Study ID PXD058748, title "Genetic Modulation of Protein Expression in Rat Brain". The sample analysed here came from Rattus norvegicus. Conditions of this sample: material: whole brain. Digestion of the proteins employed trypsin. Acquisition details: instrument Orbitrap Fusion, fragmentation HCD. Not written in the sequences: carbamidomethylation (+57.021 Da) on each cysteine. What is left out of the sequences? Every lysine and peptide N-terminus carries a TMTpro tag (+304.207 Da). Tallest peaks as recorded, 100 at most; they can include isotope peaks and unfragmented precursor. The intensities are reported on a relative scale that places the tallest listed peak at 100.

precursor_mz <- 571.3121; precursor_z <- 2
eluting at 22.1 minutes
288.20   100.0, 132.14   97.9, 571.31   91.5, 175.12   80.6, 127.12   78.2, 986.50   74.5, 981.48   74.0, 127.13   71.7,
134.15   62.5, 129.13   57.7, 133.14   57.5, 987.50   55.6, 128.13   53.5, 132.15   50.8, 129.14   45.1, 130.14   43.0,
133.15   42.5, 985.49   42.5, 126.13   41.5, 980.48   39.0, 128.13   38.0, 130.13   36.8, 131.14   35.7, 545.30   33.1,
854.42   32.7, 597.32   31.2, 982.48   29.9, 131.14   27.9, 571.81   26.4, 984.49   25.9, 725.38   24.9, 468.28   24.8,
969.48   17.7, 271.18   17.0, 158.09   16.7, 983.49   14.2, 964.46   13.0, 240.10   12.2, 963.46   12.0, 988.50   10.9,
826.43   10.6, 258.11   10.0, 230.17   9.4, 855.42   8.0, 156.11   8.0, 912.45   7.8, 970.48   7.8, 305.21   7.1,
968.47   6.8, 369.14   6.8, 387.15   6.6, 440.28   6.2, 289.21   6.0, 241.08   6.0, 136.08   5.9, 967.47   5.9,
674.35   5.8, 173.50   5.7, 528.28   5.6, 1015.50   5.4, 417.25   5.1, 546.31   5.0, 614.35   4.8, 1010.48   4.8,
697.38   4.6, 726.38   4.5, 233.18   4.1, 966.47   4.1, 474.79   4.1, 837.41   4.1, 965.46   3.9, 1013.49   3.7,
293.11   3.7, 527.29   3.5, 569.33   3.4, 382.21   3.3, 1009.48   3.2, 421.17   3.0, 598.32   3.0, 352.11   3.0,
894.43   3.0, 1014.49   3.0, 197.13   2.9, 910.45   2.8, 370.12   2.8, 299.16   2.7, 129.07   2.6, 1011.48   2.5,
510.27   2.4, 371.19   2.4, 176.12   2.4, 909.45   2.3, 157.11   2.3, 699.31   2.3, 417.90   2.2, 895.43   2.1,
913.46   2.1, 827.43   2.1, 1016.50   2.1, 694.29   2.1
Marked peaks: 126.13 -> tag reporter, 127.12 -> tag reporter, 127.13 -> tag reporter, 128.13 -> tag reporter, 128.13 -> tag reporter, 129.07 -> int. AG, 129.13 -> tag reporter, 129.14 -> tag reporter, 130.13 -> tag reporter, 130.14 -> tag reporter, 131.14 -> tag reporter, 131.14 -> tag reporter, 132.14 -> tag reporter, 132.15 -> tag reporter, 133.14 -> tag reporter, 133.15 -> tag reporter, 134.15 -> tag reporter, 136.08 -> imm Y, 157.11 -> y1-H2O, 158.09 -> y1-NH3, 175.12 -> y1, 176.12 -> y1 13C, 240.10 -> int. EAG-H2O, 258.11 -> int. EAG, 271.18 -> y2-NH3, 288.20 -> y2, 289.21 -> y2 13C, 305.21 -> whole tag, 371.19 -> int. AGEI, 387.15 -> int. EAGE, 417.25 -> y3, 440.28 -> a1, 468.28 -> b1, 527.29 -> y5-H2O, 528.28 -> y5-NH3, 545.30 -> y5, 546.31 -> y5 13C, 569.33 -> a2, 571.31 -> prec++, 571.81 -> prec++ 13C, 597.32 -> b2, 598.32 -> b2 13C, 674.35 -> y6, 697.38 -> a4, 725.38 -> b4, 726.38 -> b4 13C, 826.43 -> a5, 827.43 -> a5 13C, 854.42 -> b5, 855.42 -> b5 13C
Peptide candidates: {"YEAGEIR": "85%"}
Matched intensity: 72%
Bonds covered: 5 of 6
Protein match: Solute carrier organic anion transporter family member 3A1 (Slco3a1, Q99N02)
Location: 135-141
Protein's organism: Rattus norvegicus
Precursor neutral mass: 1140.610 Da
Order taken from the database: A3-G4